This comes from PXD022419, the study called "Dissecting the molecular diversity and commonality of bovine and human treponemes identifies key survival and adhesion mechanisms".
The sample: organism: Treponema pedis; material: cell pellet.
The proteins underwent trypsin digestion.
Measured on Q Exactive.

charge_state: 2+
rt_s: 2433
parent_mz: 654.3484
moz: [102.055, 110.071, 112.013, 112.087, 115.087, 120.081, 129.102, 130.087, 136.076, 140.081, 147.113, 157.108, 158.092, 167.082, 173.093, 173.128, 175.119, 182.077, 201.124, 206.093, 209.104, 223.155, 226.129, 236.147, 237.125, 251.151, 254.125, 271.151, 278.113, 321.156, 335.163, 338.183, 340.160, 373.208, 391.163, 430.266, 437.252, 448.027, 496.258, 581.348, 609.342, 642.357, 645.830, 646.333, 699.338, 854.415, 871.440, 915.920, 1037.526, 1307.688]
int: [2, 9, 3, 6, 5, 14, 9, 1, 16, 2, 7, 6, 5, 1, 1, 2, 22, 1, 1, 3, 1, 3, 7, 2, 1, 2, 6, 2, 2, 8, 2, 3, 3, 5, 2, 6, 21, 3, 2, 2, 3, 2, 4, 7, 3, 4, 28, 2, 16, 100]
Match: RNPQIFDVYR 99%
Elemental formula: C59H90N18O16 | Matched intensity: 74% | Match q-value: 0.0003 | Observed mass: 1306.682 Da
Labelled peaks:
112.087  immonium R-NH3
120.081  immonium F
136.076  immonium Y
157.108  y1-H2O
158.092  y1-NH3
175.119  y1
254.125  b2-NH3
271.151  b2
321.156  y2-NH3
338.183  y2
340.160  internal NPQ
437.252  y3
496.258  b4
581.348  a5
609.342  b5
645.830  prec-NH3 2+
699.338  y5
854.415  b7-NH3
871.440  b7
1037.526  y8
1307.688  prec